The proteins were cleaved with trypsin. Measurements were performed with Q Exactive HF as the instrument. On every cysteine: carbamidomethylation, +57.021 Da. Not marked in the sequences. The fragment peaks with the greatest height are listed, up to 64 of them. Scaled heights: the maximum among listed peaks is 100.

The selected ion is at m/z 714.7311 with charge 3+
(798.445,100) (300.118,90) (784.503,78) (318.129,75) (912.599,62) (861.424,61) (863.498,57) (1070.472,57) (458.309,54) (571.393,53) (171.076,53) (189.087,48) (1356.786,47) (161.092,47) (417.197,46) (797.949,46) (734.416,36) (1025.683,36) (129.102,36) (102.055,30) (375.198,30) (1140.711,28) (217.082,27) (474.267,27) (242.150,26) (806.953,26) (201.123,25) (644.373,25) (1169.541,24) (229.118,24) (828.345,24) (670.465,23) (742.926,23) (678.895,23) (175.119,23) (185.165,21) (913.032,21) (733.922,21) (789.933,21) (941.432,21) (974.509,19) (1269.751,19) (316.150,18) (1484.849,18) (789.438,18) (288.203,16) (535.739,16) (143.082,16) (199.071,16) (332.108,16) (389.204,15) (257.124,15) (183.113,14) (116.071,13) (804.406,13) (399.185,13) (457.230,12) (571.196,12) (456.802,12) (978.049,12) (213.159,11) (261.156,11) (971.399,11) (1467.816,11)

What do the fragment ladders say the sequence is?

Since the precursor at m/z 714.7311 has charge 3+, its neutral mass is 2141.171 Da.

From a start of water plus a proton (19.018), the y ions read from the C-terminal end:
y1 175.119: +156.101 = R
y2 288.203: +113.084 = L/I
y4 458.309: +170.106 = a gap that could be A + V, or G + L/I
y5 571.393: +113.084 = L/I
y6 670.465: +99.072 = V
y7 784.503: +114.038 = N
y8 912.599: +128.096 = K
y9 1025.683: +113.084 = L/I
y10 1140.711: +115.028 = D
y11 1269.751: +129.040 = E
y12 1356.786: +87.035 = S
y13 1484.849: +128.063 = Q
How far from the last y ion to MH+? 657.33 = a gap that this step does not resolve

b ions: N-terminus first, starting mass one proton (1.007):
b2 189.087: +188.080 = a gap that could be G + M, or S + T
b3 318.129: +129.042 = E
b4 417.197: +99.068 = V

Between the cleavages of b 417.197 and y 1484.849, by the precursor mass: 241.14 = a gap that could be L/I + Q

Putting the steps together: {188.080}EV{241.14}QSEDLKNVL{170.106}LR. This is not a full sequence. Each L may be isoleucine.

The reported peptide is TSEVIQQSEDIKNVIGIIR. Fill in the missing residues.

188.080 Da is TS, whose residues add up to 188.080.
241.14 Da is IQ, whose residues add up to 241.143.
170.106 Da is GI, whose residues add up to 170.106.
Its calculated mass is 2141.169 Da, and the precursor gives 2141.171.

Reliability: confident
Fragment matches: 102.055 (imm E) | 161.092 (a2) | 171.076 (b2-H2O) | 175.119 (y1) | 185.165 (VI-CO internal) | 189.087 (b2) | 199.071 (SE-H2O internal) | 201.123 (EV-CO internal) | 213.159 (VI internal) | 217.082 (SE internal) | 229.118 (EV internal) | 242.150 (IQ internal) | 257.124 (QQ internal) | 288.203 (y2) | 300.118 (b3-H2O) | 316.150 (SEV internal) | 318.129 (b3) | 332.108 (SED internal) | 389.204 (a4) | 399.185 (b4-H2O) | 417.197 (b4) | 456.802 (y8^2) | 458.309 (y4) | 571.393 (y5) | 670.465 (y6) | 678.895 (y12^2) | 733.922 (y13-H2O^2) | 734.416 (y13-NH3^2) | 742.926 (y13^2) | 784.503 (y7) | 797.949 (y14-H2O^2) | 798.445 (y14-NH3^2) | 806.953 (y14^2) | 863.498 (y15^2) | 912.599 (y8) | 913.032 (y16^2) | 1025.683 (y9) | 1140.711 (y10) | 1269.751 (y11) | 1356.786 (y12) | 1467.816 (y13-NH3) | 1484.849 (y13)
Probable second peptide in the scan: VCSHTGWLEVLGCGIVNNK/3 at m/z 715.02, with 261.156 (y2) | 375.198 (y3) | 474.267 (y4) | 644.373 (y6) | 804.406 (y7) | 828.345 (b7) | 861.424 (y8) | 941.432 (b8) | 974.509 (y9) | 1070.472 (b9) | 1169.541 (b10)